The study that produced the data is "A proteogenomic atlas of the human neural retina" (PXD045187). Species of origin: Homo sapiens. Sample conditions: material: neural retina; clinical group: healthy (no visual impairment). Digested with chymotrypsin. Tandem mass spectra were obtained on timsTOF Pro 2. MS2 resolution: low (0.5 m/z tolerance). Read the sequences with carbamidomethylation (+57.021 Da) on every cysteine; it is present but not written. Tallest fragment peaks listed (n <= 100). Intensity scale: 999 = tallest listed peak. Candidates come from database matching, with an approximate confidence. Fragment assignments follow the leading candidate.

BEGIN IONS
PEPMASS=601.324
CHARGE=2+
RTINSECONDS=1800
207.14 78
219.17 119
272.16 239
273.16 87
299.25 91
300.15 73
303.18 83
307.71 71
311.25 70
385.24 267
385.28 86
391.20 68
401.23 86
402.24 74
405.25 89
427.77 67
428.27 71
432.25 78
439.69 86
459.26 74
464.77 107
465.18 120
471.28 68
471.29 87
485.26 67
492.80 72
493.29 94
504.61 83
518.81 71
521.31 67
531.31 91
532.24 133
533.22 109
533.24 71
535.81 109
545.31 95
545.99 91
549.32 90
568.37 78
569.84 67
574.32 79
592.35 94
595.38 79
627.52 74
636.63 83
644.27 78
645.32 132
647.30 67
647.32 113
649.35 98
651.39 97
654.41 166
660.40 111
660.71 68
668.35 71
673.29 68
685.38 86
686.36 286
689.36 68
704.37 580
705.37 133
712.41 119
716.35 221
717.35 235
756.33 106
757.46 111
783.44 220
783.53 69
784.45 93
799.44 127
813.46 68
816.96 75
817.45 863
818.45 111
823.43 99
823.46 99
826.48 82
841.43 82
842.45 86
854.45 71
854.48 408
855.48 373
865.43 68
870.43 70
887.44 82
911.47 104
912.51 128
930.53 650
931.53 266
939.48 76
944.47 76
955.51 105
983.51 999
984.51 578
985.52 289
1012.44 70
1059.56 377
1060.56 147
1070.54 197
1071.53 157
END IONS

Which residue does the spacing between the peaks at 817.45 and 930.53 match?
Gap 113.08: leucine or isoleucine (L/I), residue mass 113.08.

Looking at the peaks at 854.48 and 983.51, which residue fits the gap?
Observed 129.03, residue mass 129.04, matched to glutamate (E).

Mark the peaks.
b9	983.51
y7	817.45
y8	930.53
y6	704.37
b9 iso1	984.51
b8	854.48
y9	1059.56
y6-18	686.36
b4	385.24
y8 iso1	931.53
b3	272.16
b7	783.44
b10	1070.54
b6	654.41
b10 iso1	1071.53
y9 iso1	1060.56
y6 iso1	705.37
y8-18	912.51
y7-18	799.44
y2	219.17
y7 iso1	818.45
precursor-18^2	592.35
y4-18	401.23

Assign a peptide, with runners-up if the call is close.
AAELLREAESL
Match probability: 99%

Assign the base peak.
m/z 983.51 is due to b9, that is, the first 9 residues (AAELLREAE), charge 1+.